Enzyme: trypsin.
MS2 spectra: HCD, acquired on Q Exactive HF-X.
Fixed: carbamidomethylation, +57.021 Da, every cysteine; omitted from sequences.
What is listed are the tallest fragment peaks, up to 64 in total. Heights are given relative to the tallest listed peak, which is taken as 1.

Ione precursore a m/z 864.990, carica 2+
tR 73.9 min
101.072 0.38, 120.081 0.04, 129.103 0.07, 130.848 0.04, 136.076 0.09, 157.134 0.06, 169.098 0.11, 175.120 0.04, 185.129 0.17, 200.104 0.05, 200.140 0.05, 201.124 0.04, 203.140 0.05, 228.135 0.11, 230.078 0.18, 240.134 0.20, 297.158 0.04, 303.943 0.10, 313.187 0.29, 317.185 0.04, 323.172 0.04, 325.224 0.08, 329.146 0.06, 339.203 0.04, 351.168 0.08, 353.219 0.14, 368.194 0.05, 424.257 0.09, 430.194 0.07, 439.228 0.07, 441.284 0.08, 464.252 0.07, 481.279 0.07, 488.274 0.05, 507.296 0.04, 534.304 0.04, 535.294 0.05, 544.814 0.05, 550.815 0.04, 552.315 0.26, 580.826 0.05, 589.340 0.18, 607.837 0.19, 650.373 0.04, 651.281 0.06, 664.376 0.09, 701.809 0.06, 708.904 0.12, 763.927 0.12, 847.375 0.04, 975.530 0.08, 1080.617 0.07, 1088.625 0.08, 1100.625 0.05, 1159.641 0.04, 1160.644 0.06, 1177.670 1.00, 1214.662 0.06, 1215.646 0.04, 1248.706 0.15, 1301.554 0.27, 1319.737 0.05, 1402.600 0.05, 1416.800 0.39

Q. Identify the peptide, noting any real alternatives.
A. IAQPAAPPARPASALNLA
Match probability: 99%
Next best: none close

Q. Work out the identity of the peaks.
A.
m/z 203.140: y2
m/z 317.185: y3
m/z 1080.617: y11
m/z 1177.670: y12
m/z 589.340: y12(2+)
m/z 1248.706: y13
m/z 1319.737: y14
m/z 1416.800: y15
m/z 708.904: y15(2+)
m/z 185.129: b2
m/z 313.187: b3
m/z 481.279: b5
m/z 552.315: b6
m/z 763.927: b16(2+)
m/z 1160.644: y12-NH3
m/z 580.826: y12-NH3(2+)
m/z 464.252: b5-NH3
m/z 534.304: b6-H2O
m/z 535.294: b6-NH3
m/z 157.134: a2
m/z 169.098: internal-PA
m/z 200.104: internal-AQ
m/z 200.140: internal-LN-CO
m/z 228.135: internal-LN
m/z 240.134: internal-PAA
m/z 297.158: internal-AQP
m/z 368.194: internal-AQPA
m/z 101.072: Imm-Q

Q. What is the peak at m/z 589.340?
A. The signal at m/z 589.340 corresponds to y12(2+), namely the last 12 residues (PPARPASALNLA), charge 2+.

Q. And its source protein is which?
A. Synaptopodin-2 (Synpo2, Q91YE8), residues 801 to 818.

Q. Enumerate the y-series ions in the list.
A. y2, y3, y11, y12, y13, y14 and y15.